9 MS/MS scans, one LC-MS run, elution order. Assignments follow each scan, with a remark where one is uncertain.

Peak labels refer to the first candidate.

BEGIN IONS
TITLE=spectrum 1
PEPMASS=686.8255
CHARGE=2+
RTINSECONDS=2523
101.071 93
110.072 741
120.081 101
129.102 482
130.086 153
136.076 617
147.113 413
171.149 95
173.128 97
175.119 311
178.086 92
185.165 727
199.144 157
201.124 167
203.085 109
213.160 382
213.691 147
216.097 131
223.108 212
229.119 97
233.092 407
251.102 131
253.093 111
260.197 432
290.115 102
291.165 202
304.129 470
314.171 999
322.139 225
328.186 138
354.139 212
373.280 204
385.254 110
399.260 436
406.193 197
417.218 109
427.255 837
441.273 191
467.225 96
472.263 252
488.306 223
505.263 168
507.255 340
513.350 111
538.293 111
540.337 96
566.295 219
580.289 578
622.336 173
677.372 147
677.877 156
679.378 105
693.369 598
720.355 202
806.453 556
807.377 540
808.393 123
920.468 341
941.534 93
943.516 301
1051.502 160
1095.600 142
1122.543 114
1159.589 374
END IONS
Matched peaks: 147.113 y1, 291.165 y3, 406.193 y4, 505.263 y5, 720.355 y7, 807.377 y8, 920.468 y9, 1051.502 y10, 1122.543 y11, 251.102 b2, 322.139 b3, 129.102 y1-H2O, 130.086 y1-NH3, 233.092 b2-H2O, 304.129 b3-H2O, 223.108 a2, 290.115 int(SAM), 101.071 Q immonium, 136.076 Y immonium
Sequences that fit:
  YSAMLSSQVDSGK (prob. 0.75)

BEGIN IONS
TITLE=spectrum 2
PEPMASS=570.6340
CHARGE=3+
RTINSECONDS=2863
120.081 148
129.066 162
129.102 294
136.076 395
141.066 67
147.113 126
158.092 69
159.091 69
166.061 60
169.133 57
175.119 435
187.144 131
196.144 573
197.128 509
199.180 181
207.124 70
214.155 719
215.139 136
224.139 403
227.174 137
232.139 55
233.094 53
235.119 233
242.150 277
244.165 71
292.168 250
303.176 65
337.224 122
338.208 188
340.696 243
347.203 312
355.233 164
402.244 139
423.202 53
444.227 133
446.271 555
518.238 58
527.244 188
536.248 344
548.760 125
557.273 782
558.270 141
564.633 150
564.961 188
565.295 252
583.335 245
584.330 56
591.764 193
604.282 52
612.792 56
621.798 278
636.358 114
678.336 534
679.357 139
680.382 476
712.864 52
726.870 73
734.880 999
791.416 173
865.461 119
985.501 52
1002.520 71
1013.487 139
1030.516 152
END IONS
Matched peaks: 175.119 y1, 347.203 y3, 446.271 y4, 583.335 y5, 292.168 y5++, 680.382 y6, 340.696 y6++, 865.461 y8, 557.273 y10++, 621.798 y11++, 678.336 y12++, 734.880 y13++, 791.416 y14++, 242.150 b2, 355.233 b3, 1030.516 b9, 158.092 y1-NH3, 548.760 y10-NH3++, 612.792 y11-H2O++, 224.139 b2-H2O, 337.224 b3-H2O, 338.208 b3-NH3, 1013.487 b9-NH3, 214.155 a2, 1002.520 a9, 564.633 p-H2O+++, 564.961 p-NH3+++, 199.180 int(LL-CO), 207.124 int(PH-CO), 227.174 int(LL), 235.119 int(PH), 565.295 p-NH3+++ M+1
Sequences that fit:
  QLLIEPEGQPHVATR + a sodium ion in place of a proton (+21.982 Da) (site open) (prob. 0.90)

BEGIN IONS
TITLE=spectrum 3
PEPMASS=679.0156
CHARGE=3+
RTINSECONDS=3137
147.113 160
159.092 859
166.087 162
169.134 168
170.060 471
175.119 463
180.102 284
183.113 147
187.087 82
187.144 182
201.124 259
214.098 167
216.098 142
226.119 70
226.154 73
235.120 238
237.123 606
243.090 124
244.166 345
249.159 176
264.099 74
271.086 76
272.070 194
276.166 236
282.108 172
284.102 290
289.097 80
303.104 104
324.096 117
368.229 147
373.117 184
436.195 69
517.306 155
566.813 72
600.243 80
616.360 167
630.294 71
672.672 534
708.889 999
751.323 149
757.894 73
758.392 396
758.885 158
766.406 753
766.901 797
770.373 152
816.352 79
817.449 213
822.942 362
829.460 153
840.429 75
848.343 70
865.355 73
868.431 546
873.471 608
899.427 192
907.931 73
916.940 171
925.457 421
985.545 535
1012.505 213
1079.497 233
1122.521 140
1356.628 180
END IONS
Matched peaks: 175.119 y1, 829.460 y9, 985.545 y10, 566.813 y11++, 616.360 y12++, 708.889 y14++, 766.406 y15++, 822.942 y16++, 873.471 y17++, 289.097 b2, 368.229 y3-NH3, 757.894 y15-NH3++, 271.086 b2-H2O, 272.070 b2-NH3, 373.117 b3-NH3, 600.243 b5-H2O, 672.672 p-H2O+++, 758.392 y15-NH3++ M+1
Sequences that fit:
  QC(cam)TIDGQVFRGGATASPLR as its M+1 isotope (prob. 0.99)
Formula: C85H140N28O28S
Source protein: Uncharacterized protein (DPMN_031324, A0A9D4RH80)
Position in protein: 1358-1376
Protein's organism: Dreissena polymorpha

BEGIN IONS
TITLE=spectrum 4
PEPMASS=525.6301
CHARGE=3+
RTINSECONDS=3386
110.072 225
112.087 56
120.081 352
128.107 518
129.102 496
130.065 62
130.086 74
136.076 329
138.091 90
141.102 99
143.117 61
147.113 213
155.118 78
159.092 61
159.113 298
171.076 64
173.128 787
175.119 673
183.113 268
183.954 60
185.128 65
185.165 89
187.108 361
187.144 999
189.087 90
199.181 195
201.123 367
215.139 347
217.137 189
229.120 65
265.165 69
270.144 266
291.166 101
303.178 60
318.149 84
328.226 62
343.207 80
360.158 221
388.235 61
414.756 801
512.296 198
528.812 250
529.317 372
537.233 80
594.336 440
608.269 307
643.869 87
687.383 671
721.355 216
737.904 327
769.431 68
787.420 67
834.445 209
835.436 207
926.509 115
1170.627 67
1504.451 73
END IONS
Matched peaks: 175.119 y1, 529.317 y4, 265.165 y4++, 414.756 y7++, 528.812 y9++, 594.336 y10++, 643.869 y11++, 687.383 y12++, 737.904 y13++, 201.123 b2, 512.296 y4-NH3, 926.509 y8-NH3, 1170.627 y10-NH3, 183.113 b2-H2O, 270.144 b3-H2O, 173.128 a2, 159.113 int(SV-CO), 171.076 int(TS-H2O), 187.108 int(SV), 189.087 int(TS), 229.120 int(LD), 318.149 int(SVM), 360.158 int(MLD), 112.087 R-NH3 immonium
Sequences that fit:
  VTSVMLDVTVPTRR as its M+1 isotope (prob. 0.99)
Formula: C67H120N20O21S
Source protein: Uncharacterized protein (DPMN_105037, A0A9D4HGB3)
Position in protein: 152-165
Protein's organism: Dreissena polymorpha

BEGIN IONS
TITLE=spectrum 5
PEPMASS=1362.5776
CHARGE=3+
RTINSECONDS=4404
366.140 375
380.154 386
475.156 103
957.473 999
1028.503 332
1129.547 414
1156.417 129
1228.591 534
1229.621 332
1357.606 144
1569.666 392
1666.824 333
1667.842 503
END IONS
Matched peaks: 957.473 y8, 1028.503 y9, 1129.547 y10, 1667.842 y16, 475.156 b4
Sequences that fit:
  C(cam)NAESVWSESATC(cam)NPYDC(cam)GSAAPAN(deam)GVVTAPYGTTYQK as its M+1 isotope (prob. 0.45)
  C(cam)NAESVWSESATC(cam)N(deam)PYDC(cam)GSAAPANGVVTAPYGTTYQK as its M+1 isotope (prob. 0.10)

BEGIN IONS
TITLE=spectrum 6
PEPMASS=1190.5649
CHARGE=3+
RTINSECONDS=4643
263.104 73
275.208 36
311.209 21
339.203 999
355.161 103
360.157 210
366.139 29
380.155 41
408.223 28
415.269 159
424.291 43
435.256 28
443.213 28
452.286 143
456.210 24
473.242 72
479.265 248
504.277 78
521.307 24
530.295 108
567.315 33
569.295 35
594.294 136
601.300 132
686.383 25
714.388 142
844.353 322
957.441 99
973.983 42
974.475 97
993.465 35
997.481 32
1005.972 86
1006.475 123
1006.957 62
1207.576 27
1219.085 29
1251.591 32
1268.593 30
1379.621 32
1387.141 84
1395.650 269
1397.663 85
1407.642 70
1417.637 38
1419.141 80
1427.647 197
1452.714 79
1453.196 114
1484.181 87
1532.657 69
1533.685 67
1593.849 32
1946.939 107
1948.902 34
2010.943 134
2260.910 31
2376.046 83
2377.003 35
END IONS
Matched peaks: 275.208 y2, 479.265 y4, 594.294 y5, 355.161 y6++, 993.465 y9, 1268.593 y11, 957.441 y16++, 2010.943 y17, 1005.972 y17++, 1427.647 y24++, 1484.181 y25++, 263.104 b2, 360.157 b3, 473.242 b4, 601.300 b5, 714.388 b6, 415.269 y4-CH4SO, 530.295 y5-CH4SO, 1946.939 y17-CH4SO, 1395.650 y24-CH4SO++, 1419.141 y24-NH3++, 339.203 int(PLQ), 452.286 int(PLQL), 456.210 int(PQET), 569.295 int(PQETL), 1006.475 y17++ M+1
Sequences that fit:
  DFPLQLPQETLC(cam)DPTC(cam)REVFQNGLDDGM(ox)KK as its M+2 isotope (prob. 0.90)
Formula: C152H239N41O52S3
Source protein: Uncharacterized protein (DPMN_026951, A0A9D4LUD5)
Position in protein: 61-90
Protein's organism: Dreissena polymorpha

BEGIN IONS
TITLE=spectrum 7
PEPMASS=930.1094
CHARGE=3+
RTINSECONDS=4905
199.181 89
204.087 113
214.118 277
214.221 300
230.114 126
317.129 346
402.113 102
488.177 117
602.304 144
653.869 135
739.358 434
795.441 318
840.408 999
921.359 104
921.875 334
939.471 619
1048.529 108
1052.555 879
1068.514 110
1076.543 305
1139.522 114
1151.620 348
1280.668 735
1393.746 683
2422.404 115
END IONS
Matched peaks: 602.304 y5, 739.358 y6, 840.408 y7, 939.471 y8, 1052.555 y9, 1151.620 y10, 1280.668 y11, 1393.746 y12, 1076.543 y19++, 317.129 b3
Sequences that fit:
  NAMDGFGTNEDEIIEVLVTHNNAQR as its M+1 isotope (prob. 0.90)
Formula: C116H183N35O43S
Source protein: Annexin (DPMN_157231, A0A9D4EHH8)
Position in protein: 24-48
Protein's organism: Dreissena polymorpha

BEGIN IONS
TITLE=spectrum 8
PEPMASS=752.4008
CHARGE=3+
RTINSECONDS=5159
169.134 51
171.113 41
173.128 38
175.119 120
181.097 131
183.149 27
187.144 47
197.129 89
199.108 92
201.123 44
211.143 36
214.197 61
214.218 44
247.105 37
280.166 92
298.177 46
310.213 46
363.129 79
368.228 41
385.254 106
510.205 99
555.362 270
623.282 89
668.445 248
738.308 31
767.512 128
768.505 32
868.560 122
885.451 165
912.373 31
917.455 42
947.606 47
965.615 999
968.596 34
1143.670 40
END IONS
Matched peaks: 175.119 y1, 385.254 y3, 555.362 y5, 668.445 y6, 767.512 y7, 868.560 y8, 965.615 y9, 363.129 b3, 510.205 b4, 623.282 b5, 738.308 b6, 912.373 b8, 368.228 y3-NH3, 947.606 y9-H2O, 171.113 int(IG), 173.128 int(TV-CO), 181.097 int(PT-H2O), 183.149 int(IP-CO), 199.108 int(PT), 201.123 int(TV), 211.143 int(IP), 280.166 int(PTV-H2O), 298.177 int(PTV)
Sequences that fit:
  NTM(ox)FIDSSYTIPTVIGLPLR as its M+1 isotope (prob. 0.99)
Formula: C102H164N24O31S
Source protein: Vitellinogen open beta-sheet domain-containing protein (DPMN_105046, A0A9D4HE49)
Position in protein: 48-67
Protein's organism: Dreissena polymorpha

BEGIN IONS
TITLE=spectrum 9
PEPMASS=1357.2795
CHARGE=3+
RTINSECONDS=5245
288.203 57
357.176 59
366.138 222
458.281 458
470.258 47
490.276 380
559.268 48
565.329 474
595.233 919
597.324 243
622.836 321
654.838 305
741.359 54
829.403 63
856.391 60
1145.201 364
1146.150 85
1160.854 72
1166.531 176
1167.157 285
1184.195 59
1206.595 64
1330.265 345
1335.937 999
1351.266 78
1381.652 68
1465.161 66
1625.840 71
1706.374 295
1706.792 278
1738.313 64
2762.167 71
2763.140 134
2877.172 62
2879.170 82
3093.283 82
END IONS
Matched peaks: 288.203 y2, 490.276 y8++, 597.324 y10++, 654.838 y11++, 856.391 y16++, 1381.652 y26++, 1738.313 y32++, 595.233 b5, 2762.167 b26, 2877.172 b27, 458.281 y8-CH4SO++, 565.329 y10-CH4SO++, 622.836 y11-CH4SO++, 1166.531 y21-NH3++, 1335.937 p-CH4SO+++, 1351.266 p-H2O+++
Sequences that fit:
  NLTEDGPFWPEVGSGIC(cam)C(cam)GIFGSSGDDVDRLGFAM(ox)LR with a sodium ion in place of a proton (+21.982 Da); the site is not settled (prob. 0.40)

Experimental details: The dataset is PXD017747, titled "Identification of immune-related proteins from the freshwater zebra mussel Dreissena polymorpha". Sample source (organism): Dreissena polymorpha. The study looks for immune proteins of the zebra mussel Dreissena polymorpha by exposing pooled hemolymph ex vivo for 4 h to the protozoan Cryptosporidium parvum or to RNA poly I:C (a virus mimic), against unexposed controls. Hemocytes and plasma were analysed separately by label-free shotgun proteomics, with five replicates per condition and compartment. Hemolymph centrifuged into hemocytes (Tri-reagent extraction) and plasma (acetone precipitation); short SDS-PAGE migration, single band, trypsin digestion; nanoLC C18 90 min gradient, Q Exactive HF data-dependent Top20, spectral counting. The enzyme used for digestion was trypsin. Instrument | Q Exactive HF.